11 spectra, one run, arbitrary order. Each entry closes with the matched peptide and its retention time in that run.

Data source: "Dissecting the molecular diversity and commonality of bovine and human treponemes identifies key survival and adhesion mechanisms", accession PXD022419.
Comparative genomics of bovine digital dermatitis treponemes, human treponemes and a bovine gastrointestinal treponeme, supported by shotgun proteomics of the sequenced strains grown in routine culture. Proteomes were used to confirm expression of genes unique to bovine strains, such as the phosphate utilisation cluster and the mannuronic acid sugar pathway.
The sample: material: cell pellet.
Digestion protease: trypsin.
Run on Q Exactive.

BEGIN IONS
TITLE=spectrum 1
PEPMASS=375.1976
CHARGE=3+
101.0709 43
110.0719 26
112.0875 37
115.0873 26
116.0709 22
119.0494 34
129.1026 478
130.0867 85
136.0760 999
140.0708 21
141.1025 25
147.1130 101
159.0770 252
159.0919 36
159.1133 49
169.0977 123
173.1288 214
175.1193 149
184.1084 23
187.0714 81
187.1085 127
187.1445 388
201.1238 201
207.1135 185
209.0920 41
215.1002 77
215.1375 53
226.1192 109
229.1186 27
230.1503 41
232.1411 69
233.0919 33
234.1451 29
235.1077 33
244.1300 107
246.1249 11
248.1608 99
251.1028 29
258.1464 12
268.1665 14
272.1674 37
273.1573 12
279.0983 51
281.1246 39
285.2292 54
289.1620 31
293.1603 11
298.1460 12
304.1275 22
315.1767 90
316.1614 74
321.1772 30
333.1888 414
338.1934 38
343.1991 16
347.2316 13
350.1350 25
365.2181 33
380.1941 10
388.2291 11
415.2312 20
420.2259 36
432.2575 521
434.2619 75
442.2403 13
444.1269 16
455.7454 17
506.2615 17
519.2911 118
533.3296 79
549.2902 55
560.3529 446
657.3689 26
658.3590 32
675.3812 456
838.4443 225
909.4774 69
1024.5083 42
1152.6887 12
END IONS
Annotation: 112.0875 [imm R-NH3], 136.0760 [imm Y], 159.0770 [internal TG], 173.1288 [internal VT-CO], 175.1193 [y1], 187.0714 [internal DA], 187.1085 [a2], 201.1238 [internal VT], 207.1135 [internal AY-CO], 215.1002 [b2], 232.1411 [y2], 235.1077 [internal AY], 244.1300 [internal DK], 251.1028 [internal YD-CO], 258.1464 [a3], 272.1674 [y5-NH3²⁺], 279.0983 [internal YD], 315.1767 [y3-H2O], 316.1614 [y3-NH3], 333.1888 [y3], 338.1934 [y6²⁺], 343.1991 [internal DKV], 350.1350 [internal DAY], 415.2312 [y4-NH3], 432.2575 [y4], 506.2615 [internal YDKV], 560.3529 [y5], 657.3689 [y6-H2O], 658.3590 [y6-NH3], 675.3812 [y6], 838.4443 [y7], 909.4774 [y8], 1024.5083 [y9]
First choice: VDAYDKVTGR
Certainty: 99%
Recorded at 25.1 min

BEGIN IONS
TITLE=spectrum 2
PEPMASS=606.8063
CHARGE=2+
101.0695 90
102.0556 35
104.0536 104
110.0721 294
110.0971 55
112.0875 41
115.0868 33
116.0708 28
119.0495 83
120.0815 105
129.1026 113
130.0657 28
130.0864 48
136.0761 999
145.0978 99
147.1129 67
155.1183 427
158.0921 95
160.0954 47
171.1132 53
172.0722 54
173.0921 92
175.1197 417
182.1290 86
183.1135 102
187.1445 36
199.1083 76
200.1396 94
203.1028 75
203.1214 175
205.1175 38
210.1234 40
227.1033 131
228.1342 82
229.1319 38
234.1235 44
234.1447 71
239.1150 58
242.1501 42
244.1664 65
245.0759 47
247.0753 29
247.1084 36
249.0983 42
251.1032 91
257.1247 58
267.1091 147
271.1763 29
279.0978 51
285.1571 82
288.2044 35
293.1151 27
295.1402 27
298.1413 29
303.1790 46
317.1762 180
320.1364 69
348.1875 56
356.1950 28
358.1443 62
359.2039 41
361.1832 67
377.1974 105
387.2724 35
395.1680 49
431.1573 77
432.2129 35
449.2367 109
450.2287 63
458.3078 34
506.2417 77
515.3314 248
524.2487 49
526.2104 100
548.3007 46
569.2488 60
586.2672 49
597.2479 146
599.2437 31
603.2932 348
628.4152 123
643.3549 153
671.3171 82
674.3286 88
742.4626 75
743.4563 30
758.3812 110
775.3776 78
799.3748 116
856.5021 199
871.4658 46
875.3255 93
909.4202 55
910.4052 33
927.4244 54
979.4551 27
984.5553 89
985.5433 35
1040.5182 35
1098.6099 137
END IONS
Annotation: 101.0695 [imm Q], 102.0556 [imm E], 112.0875 [imm R-NH3], 120.0815 [imm F], 136.0761 [imm Y], 145.0978 [a2], 158.0921 [y1-NH3], 173.0921 [b2], 175.1197 [y1], 361.1832 [y3], 506.2417 [y4-H2O], 524.2487 [y4], 671.3171 [y5], 799.3748 [y6], 909.4202 [y7-H2O], 910.4052 [y7-NH3], 927.4244 [y7], 1040.5182 [y8]
First choice: TAIQQFYGER
Certainty: 99%
Probably co-isolated: IGNANNLGAVIR, 2+, precursor 606.35. Ions: 171.1132 [b2], 285.1571 [b3], 288.2044 [y2], 356.1950 [b4], 387.2724 [y3], 458.3078 [y4], 515.3314 [y5], 628.4152 [y6], 742.4626 [y7], 856.5021 [y8], 1098.6099 [y11]
Recorded at 39.6 min

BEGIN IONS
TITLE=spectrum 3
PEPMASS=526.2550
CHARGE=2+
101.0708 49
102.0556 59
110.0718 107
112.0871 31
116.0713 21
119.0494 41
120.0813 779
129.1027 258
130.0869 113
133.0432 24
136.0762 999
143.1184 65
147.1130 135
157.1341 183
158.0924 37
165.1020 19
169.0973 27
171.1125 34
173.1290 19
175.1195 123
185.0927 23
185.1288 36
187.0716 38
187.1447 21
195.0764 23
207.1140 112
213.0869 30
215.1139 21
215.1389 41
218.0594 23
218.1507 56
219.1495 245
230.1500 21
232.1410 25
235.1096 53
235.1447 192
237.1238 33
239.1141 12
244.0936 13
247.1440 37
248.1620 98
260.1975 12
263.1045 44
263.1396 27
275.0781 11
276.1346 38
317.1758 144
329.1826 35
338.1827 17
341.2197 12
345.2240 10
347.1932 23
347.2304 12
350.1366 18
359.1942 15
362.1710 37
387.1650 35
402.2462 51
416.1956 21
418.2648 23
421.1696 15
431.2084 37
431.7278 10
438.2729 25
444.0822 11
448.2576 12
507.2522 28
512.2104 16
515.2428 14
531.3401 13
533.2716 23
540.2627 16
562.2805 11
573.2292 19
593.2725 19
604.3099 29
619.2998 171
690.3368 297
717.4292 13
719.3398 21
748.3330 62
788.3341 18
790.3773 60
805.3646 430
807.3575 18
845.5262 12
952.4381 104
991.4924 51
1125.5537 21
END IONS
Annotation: 112.0871 [imm R-NH3], 120.0813 [imm F], 133.0432 [imm C(cam)], 158.0924 [y1-NH3], 175.1195 [y1], 215.1139 [y2-NH3], 219.1495 [a2], 232.1410 [y2], 244.0936 [internal DAG], 247.1440 [b2], 345.2240 [y3], 362.1710 [b3], 402.2462 [y4], 562.2805 [y5], 619.2998 [y6], 690.3368 [y7], 788.3341 [y8-NH3], 805.3646 [y8], 952.4381 [y9]
First choice: VFDAGC[Carbamidomethyl]GLGR
Certainty: 99%
Recorded at 36.4 min

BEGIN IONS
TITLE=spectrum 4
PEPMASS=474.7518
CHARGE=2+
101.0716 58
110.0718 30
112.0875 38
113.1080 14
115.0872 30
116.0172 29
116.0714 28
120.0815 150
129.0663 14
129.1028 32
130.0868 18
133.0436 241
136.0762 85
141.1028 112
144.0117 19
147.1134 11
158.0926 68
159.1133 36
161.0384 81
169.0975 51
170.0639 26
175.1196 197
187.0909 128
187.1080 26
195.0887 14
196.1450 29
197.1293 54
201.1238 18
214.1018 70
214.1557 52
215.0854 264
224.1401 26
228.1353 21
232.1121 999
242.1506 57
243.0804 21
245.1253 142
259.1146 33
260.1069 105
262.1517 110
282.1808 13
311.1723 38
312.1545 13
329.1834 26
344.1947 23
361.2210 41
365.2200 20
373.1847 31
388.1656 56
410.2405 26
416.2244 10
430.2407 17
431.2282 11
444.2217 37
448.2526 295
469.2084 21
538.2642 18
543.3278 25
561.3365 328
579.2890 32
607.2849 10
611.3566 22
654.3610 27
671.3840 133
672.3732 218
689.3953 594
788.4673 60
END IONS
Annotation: 101.0716 [imm Q], 112.0875 [imm R-NH3], 133.0436 [a1], 158.0926 [y1-NH3], 159.1133 [internal SV-CO], 169.0975 [internal SV-H2O], 175.1196 [y1], 187.1080 [internal SV], 201.1238 [internal LS], 214.1557 [internal QL-CO], 228.1353 [internal VQ], 232.1121 [a2], 242.1506 [internal QL], 245.1253 [y2-NH3], 260.1069 [b2], 262.1517 [y2], 311.1723 [internal QLS-H2O], 329.1834 [internal QLS], 344.1947 [y3-NH3], 361.2210 [y3], 388.1656 [b3], 430.2407 [y4-H2O], 431.2282 [y4-NH3], 448.2526 [y4], 543.3278 [y5-H2O], 561.3365 [y5], 671.3840 [y6-H2O], 672.3732 [y6-NH3], 689.3953 [y6], 788.4673 [y7]
First choice: C[Carbamidomethyl]VQLSVSR
Certainty: 99%
Probably co-isolated: TRDAYC[Carbamidomethyl]DFESR, 3+, precursor 473.87. Ions: 373.1847 [b3], 444.2217 [b4], 538.2642 [y4], 607.2849 [b5]
Recorded at 28.8 min

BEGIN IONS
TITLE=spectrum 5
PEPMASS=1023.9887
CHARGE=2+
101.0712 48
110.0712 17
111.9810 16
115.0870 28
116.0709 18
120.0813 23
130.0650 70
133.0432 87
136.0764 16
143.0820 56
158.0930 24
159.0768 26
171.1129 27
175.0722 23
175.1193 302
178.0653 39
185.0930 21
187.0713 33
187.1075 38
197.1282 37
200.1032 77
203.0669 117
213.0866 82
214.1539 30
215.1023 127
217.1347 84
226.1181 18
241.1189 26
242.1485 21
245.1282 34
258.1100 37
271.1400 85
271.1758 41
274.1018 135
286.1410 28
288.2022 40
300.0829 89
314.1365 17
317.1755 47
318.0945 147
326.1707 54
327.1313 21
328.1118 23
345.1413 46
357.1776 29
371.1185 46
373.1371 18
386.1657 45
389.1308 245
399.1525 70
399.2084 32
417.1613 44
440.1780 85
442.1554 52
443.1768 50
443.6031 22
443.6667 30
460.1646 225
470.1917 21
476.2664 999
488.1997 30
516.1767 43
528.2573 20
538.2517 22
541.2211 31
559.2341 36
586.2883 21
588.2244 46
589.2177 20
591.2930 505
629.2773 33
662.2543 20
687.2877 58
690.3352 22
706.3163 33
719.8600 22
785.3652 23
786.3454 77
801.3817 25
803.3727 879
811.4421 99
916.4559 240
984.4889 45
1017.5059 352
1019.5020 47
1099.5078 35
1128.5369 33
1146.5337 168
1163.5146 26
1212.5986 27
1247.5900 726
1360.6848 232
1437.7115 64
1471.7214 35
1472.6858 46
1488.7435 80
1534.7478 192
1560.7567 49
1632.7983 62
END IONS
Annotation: 101.0712 [imm Q], 115.0870 [internal AA-CO], 143.0820 [internal AA], 158.0930 [y1-NH3], 159.0768 [internal DA-CO], 175.0722 [internal DS-CO], 175.1193 [y1], 185.0930 [internal PD-CO], 187.0713 [internal DA], 187.1075 [a2], 200.1032 [internal AQ], 203.0669 [internal DS], 213.0866 [internal PD], 214.1539 [internal QL-CO], 215.1023 [b2], 242.1485 [internal QL], 258.1100 [internal DAA], 271.1400 [internal AAQ], 271.1758 [y2-NH3], 274.1018 [internal SDA], 288.2022 [y2], 300.0829 [internal DSD-H2O], 318.0945 [internal DSD], 326.1707 [internal LPD], 328.1118 [internal PDD], 345.1413 [internal SDAA], 386.1657 [internal DAAQ], 389.1308 [internal DSDA], 399.1525 [b4-H2O], 417.1613 [b4], 470.1917 [b5-H2O], 476.2664 [y4], 488.1997 [b5], 516.1767 [internal PDDGM], 541.2211 [b6-H2O], 559.2341 [b6], 591.2930 [y5], 687.2877 [b7], 706.3163 [y6], 785.3652 [y7-H2O], 786.3454 [y7-NH3], 803.3727 [y7], 916.4559 [y8], 1017.5059 [y9], 1128.5369 [y10-H2O], 1146.5337 [y10], 1247.5900 [y11], 1360.6848 [y12], 1471.7214 [y13-NH3], 1488.7435 [y13]
First choice: VDSDAAQLTETLPDDGMIR
Certainty: 99%
Recorded at 58.2 min

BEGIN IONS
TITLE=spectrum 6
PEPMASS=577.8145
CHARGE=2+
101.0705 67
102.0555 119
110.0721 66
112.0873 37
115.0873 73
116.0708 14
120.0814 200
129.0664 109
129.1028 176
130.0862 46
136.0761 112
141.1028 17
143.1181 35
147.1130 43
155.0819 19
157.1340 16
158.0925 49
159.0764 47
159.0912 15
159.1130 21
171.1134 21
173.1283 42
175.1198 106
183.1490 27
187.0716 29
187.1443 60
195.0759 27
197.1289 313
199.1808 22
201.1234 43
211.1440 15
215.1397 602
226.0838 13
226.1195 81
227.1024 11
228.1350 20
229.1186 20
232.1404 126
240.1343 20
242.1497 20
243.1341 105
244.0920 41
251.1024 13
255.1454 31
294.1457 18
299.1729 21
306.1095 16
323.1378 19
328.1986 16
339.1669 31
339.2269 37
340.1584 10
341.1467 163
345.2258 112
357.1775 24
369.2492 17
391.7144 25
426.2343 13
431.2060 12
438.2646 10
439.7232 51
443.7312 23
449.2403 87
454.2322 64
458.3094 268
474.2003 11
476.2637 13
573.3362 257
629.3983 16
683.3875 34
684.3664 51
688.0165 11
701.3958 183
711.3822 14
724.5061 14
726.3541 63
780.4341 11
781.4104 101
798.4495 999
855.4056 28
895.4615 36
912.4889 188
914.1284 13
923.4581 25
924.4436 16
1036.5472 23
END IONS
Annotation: 101.0705 [imm Q], 102.0555 [a1], 112.0873 [imm R-NH3], 143.1181 [internal LG-CO], 158.0925 [y1-NH3], 171.1134 [internal LG], 175.1198 [y1], 201.1234 [internal DL-CO], 215.1397 [a2], 226.1195 [internal PQ], 228.1350 [internal IN], 229.1186 [internal DL], 232.1404 [y2], 243.1341 [b2], 244.0920 [internal QD], 328.1986 [y3-NH3], 339.1669 [b3-H2O], 341.1467 [internal PQD], 345.2258 [y3], 357.1775 [b3], 426.2343 [a4], 454.2322 [b4], 458.3094 [y4], 573.3362 [y5], 683.3875 [y6-H2O], 684.3664 [y6-NH3], 701.3958 [y6], 780.4341 [y7-H2O], 798.4495 [y7], 895.4615 [y8-NH3], 912.4889 [y8]
First choice: EINPQDLLGR
Certainty: 99%
Recorded at 52.2 min

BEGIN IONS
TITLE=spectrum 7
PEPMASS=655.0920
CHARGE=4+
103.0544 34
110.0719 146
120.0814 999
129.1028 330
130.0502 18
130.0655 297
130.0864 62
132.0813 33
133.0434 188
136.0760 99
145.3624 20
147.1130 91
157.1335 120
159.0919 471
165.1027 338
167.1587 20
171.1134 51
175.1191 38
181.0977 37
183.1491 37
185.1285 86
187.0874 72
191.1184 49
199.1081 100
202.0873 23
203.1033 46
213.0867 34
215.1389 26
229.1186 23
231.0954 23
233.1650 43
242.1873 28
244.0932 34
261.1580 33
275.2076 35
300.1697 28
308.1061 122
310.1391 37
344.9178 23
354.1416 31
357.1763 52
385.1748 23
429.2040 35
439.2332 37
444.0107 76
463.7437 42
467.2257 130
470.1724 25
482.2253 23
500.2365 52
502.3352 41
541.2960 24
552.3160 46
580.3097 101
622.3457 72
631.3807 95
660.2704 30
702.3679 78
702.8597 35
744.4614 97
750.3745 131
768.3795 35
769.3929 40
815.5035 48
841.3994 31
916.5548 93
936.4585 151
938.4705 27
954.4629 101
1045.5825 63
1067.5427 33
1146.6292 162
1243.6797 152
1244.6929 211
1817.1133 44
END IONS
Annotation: 110.0719 [imm H], 120.0814 [imm F], 129.1028 [y1-H2O], 130.0864 [y1-NH3], 133.0434 [imm C(cam)], 147.1130 [y1], 157.1335 [internal AI-CO], 159.0919 [imm W], 171.1134 [internal PT-CO], 181.0977 [internal PT-H2O], 185.1285 [internal AI], 199.1081 [internal PT], 203.1033 [internal TE-CO], 213.0867 [internal TE-H2O], 215.1389 [b2], 231.0954 [internal TE], 233.1650 [internal LF-CO], 242.1873 [internal LK], 244.0932 [internal EN], 261.1580 [internal LF], 275.2076 [y2], 300.1697 [internal WL], 308.1061 [internal FC[Carbamidomethyl]], 354.1416 [internal TDH], 357.1763 [internal IEN], 439.2332 [a4], 467.2257 [b4], 500.2365 [internal PTETA], 502.3352 [y4], 552.3160 [a5], 580.3097 [b5], 622.3457 [y11²⁺], 631.3807 [y5], 702.3679 [y12²⁺], 744.4614 [y6], 750.3745 [b7-H2O], 768.3795 [b7], 815.5035 [y7], 916.5548 [y8], 936.4585 [b8-H2O], 954.4629 [b8], 1045.5825 [y9], 1067.5427 [b9], 1146.6292 [y10], 1243.6797 [y11], 1244.6929 [y11 M+1]
First choice: LTDHLSTWLFC[Carbamidomethyl]PTETAIENLKK
Certainty: 99%
Recorded at 82.3 min

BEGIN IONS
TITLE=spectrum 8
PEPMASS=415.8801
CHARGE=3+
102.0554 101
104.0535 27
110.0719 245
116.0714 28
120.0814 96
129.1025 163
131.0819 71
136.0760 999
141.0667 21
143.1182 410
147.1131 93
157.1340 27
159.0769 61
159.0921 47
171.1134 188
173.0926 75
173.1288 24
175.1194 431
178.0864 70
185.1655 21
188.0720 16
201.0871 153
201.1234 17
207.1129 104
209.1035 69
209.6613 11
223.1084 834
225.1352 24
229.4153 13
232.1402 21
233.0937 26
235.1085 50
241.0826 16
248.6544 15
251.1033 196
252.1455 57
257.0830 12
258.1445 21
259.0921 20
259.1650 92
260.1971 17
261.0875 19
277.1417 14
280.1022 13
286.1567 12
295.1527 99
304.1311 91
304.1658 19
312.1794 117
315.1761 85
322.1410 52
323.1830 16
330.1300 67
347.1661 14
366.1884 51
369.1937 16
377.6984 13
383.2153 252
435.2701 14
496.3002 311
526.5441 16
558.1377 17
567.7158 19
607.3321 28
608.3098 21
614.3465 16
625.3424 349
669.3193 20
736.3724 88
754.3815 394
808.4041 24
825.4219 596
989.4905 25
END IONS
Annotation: 102.0554 [imm E], 110.0719 [imm H], 131.0819 [internal AS-CO], 136.0760 [imm Y], 141.0667 [internal AS-H2O], 143.1182 [a2], 159.0769 [internal AS], 171.1134 [b2], 173.0926 [internal AE-CO], 175.1194 [y1], 201.0871 [internal AE], 207.1129 [internal YA-CO], 209.1035 [internal AH], 223.1084 [internal SY-CO], 233.0937 [internal SY-H2O], 235.1085 [internal YA], 241.0826 [internal EE-H2O], 248.6544 [y4²⁺], 251.1033 [internal SY], 258.1445 [b3], 259.0921 [internal EE], 295.1527 [y2-NH3], 304.1311 [internal ASY-H2O], 304.1658 [y5-H2O²⁺], 312.1794 [y2], 322.1410 [internal ASY], 330.1300 [internal AEE], 366.1884 [y3-NH3], 377.6984 [y6²⁺], 383.2153 [y3], 496.3002 [y4], 607.3321 [y5-H2O], 608.3098 [y5-NH3], 625.3424 [y5], 736.3724 [y6-H2O], 754.3815 [y6], 808.4041 [y7-NH3], 825.4219 [y7]
First choice: VASYAEELAHR
Certainty: 99%
Recorded at 31.2 min

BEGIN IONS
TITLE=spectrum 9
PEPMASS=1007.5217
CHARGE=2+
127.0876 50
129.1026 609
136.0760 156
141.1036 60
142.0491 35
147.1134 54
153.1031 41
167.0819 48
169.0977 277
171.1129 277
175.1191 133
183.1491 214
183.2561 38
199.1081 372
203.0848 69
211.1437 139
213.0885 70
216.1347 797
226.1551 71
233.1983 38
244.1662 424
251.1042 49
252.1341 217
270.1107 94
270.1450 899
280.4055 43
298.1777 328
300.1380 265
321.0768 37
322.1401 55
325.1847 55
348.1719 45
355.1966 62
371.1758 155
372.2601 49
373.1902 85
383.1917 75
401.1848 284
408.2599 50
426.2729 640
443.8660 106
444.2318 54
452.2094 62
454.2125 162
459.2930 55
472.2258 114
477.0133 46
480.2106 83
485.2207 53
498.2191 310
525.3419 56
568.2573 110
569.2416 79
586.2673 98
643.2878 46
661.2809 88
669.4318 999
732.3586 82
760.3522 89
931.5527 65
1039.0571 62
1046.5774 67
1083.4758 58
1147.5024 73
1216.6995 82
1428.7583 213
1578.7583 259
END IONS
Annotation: 129.1026 [y1-H2O], 136.0760 [imm Y], 141.1036 [internal PA-CO], 147.1134 [y1], 169.0977 [internal PA], 171.1129 [a2], 183.1491 [internal PI-CO], 199.1081 [b2], 203.0848 [internal AM], 211.1437 [internal PI], 213.0885 [internal PD], 216.1347 [internal SK], 226.1551 [y2-H2O], 244.1662 [y2], 252.1341 [b3-H2O], 270.1107 [internal PDG], 270.1450 [b3], 298.1777 [internal PIS], 300.1380 [internal PAM], 371.1758 [internal PAMA], 372.2601 [y3], 373.1902 [a4], 383.1917 [internal PDGI], 401.1848 [b4], 426.2729 [internal PISK], 454.2125 [b5-H2O], 459.2930 [y4], 472.2258 [b5], 485.2207 [internal PAMAN], 498.2191 [internal PDGID], 568.2573 [b6-H2O], 569.2416 [b6-NH3], 586.2673 [b6], 661.2809 [internal PDGIDY], 669.4318 [y6], 931.5527 [y8], 1046.5774 [y9], 1083.4758 [b11], 1216.6995 [y11], 1428.7583 [y13]
First choice: TPAMANPDGIDYVPISKPK
Certainty: 99%
Recorded at 45.5 min

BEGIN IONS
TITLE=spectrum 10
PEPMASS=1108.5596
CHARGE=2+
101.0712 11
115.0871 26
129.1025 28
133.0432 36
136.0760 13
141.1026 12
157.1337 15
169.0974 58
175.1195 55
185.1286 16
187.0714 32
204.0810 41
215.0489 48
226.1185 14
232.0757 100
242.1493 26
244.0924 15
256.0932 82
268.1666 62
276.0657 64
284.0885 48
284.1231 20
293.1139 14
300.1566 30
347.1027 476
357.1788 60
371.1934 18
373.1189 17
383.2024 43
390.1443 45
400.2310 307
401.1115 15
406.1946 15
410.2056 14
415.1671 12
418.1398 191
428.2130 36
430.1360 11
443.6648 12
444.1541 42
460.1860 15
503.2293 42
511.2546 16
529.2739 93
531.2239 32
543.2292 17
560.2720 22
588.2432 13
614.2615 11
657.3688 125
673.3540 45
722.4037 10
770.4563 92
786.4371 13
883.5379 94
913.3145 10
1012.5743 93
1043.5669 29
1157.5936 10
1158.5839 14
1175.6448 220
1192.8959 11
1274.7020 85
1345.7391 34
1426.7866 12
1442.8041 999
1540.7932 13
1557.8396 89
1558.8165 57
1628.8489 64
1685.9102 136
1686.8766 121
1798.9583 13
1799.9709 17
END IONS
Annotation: 101.0712 [imm Q], 133.0432 [imm C(cam)], 136.0760 [imm Y], 141.1026 [internal PA-CO], 157.1337 [internal AL-CO], 169.0974 [internal PA], 175.1195 [y1], 185.1286 [internal AL], 187.0714 [internal DA], 204.0810 [a2], 226.1185 [internal PQ], 232.0757 [b2], 242.1493 [internal ALG], 244.0924 [internal GAD], 268.1666 [internal PAV], 276.0657 [internal C[Carbamidomethyl]D], 284.1231 [internal ADP], 293.1139 [internal YE], 300.1566 [internal DAL], 347.1027 [b3], 357.1788 [internal DALG], 383.2024 [y3-NH3], 390.1443 [a4], 400.2310 [y3], 406.1946 [internal YEL], 418.1398 [b4], 460.1860 [internal C[Carbamidomethyl]DAL], 503.2293 [a5], 529.2739 [y4], 531.2239 [b5], 560.2720 [internal PAVYE], 588.2432 [b6], 657.3688 [y5], 673.3540 [internal PAVYEL], 770.4563 [y6], 883.5379 [y7], 1012.5743 [y8], 1175.6448 [y9], 1274.7020 [y10], 1345.7391 [y11], 1442.8041 [y12], 1540.7932 [y13-NH3], 1557.8396 [y13], 1798.9583 [y16], 1799.9709 [y16 M+1]
First choice: AC[Carbamidomethyl]DALGADPAVYELLKEPQR
Certainty: 99%
Recorded at 58.1 min

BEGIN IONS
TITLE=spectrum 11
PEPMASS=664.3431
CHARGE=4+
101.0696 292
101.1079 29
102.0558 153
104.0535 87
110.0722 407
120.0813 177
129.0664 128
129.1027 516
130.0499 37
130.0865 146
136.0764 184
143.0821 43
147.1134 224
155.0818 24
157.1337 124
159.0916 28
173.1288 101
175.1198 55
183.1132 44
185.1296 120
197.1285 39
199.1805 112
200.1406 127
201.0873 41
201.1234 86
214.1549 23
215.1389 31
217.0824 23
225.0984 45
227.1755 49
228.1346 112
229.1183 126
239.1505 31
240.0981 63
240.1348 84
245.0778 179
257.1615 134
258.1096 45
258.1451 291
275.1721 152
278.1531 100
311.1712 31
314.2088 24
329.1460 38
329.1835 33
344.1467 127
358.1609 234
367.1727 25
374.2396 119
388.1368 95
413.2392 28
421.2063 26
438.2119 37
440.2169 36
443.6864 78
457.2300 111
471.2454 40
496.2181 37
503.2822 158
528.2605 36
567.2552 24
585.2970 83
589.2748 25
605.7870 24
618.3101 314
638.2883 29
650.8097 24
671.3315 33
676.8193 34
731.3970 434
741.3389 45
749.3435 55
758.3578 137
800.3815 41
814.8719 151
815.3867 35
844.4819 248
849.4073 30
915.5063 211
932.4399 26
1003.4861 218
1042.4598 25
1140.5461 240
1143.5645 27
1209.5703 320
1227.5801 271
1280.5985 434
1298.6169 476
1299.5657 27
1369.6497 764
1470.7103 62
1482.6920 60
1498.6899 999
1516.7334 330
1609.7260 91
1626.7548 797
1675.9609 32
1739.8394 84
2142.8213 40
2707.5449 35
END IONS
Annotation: 101.0696 [imm Q], 101.1079 [a1], 102.0558 [imm E], 110.0722 [imm H], 120.0813 [imm F], 129.1027 [y1-H2O], 130.0865 [y1-NH3], 143.0821 [internal AA], 147.1134 [y1], 157.1337 [internal IA-CO], 183.1132 [b2-NH3], 185.1296 [internal IA], 199.1805 [internal LI-CO], 200.1406 [b2], 201.0873 [internal AE], 201.1234 [internal ID-CO], 217.0824 [internal DE-CO], 225.0984 [internal HS], 227.1755 [internal LI], 228.1346 [internal VQ], 229.1183 [internal ID], 240.0981 [internal EQ-H2O], 245.0778 [internal DE], 257.1615 [y2-H2O], 258.1096 [internal EQ], 258.1451 [y2-NH3], 275.1721 [y2], 311.1712 [b3-H2O], 329.1460 [internal AEQ], 329.1835 [b3], 344.1467 [internal DEV], 358.1609 [internal IDE], 367.1727 [internal AAHS], 374.2396 [y3], 413.2392 [internal ALID], 440.2169 [b4-NH3], 457.2300 [b13³⁺], 471.2454 [internal LIDE], 503.2822 [y4], 585.2970 [b5], 605.7870 [b11-NH3²⁺], 618.3101 [y5], 676.8193 [b13-NH3²⁺], 731.3970 [y6], 741.3389 [b14-NH3²⁺], 844.4819 [y7], 915.5063 [y8], 932.4399 [b8], 1003.4861 [b9], 1140.5461 [b10], 1209.5703 [b11-H2O], 1227.5801 [b11], 1280.5985 [b12-H2O], 1298.6169 [b12], 1369.6497 [b13], 1470.7103 [a14], 1498.6899 [b14], 1609.7260 [b15-NH3], 1626.7548 [b15], 1739.8394 [b16]
First choice: KAEQQFEAAHSAAEQIALIDEVQK
Certainty: 99%
Recorded at 52.0 min